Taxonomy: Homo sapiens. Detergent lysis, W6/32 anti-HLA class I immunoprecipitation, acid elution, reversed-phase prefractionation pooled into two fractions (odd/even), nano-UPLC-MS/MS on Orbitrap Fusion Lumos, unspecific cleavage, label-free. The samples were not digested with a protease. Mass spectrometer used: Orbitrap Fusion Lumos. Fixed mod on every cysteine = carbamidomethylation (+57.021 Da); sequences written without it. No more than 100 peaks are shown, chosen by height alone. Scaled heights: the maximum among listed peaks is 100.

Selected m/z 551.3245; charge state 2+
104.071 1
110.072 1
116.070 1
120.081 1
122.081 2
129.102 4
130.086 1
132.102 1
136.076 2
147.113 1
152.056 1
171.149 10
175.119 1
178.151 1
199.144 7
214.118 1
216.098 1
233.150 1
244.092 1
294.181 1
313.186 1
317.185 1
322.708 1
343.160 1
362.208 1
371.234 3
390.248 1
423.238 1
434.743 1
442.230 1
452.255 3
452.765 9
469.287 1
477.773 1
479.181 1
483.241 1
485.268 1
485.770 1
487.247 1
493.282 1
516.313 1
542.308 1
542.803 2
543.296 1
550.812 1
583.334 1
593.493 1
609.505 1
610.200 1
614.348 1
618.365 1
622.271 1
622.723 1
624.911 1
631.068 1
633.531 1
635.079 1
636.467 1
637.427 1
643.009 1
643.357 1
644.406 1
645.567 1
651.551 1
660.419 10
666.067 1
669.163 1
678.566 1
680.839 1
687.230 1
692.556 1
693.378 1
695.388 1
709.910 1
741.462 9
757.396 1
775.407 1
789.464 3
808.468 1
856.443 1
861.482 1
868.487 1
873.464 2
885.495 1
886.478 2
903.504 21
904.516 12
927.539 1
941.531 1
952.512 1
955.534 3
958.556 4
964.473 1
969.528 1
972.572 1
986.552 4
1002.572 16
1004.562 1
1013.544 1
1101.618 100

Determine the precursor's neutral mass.
Taking the proton mass 1.00728 off the m/z and then multiplying by 2 gives 1100.634 Da.

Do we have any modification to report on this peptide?
Negative.

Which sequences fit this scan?
1. VVNEPRIFK	0.99

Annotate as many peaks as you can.
903.504,y7
1002.572,y8
171.149,a2
660.419,y5
199.144,b2
129.102,y1-H2O
452.255,y7++
955.534,b8
789.464,y6
886.478,y7-NH3
147.113,y1
313.186,b3
120.081,immonium F
885.495,y7-H2O
808.468,b7
130.086,y1-NH3
442.230,b4
927.539,a8
294.181,y2
343.160,int(VNE)
493.282,y8-NH3++
695.388,b6

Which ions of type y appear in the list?
y1, y2, y5, y6, y7 and y8.

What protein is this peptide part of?
Alpha-tocopherol transfer protein-like (TTPAL, Q9BTX7), residues 225 to 233.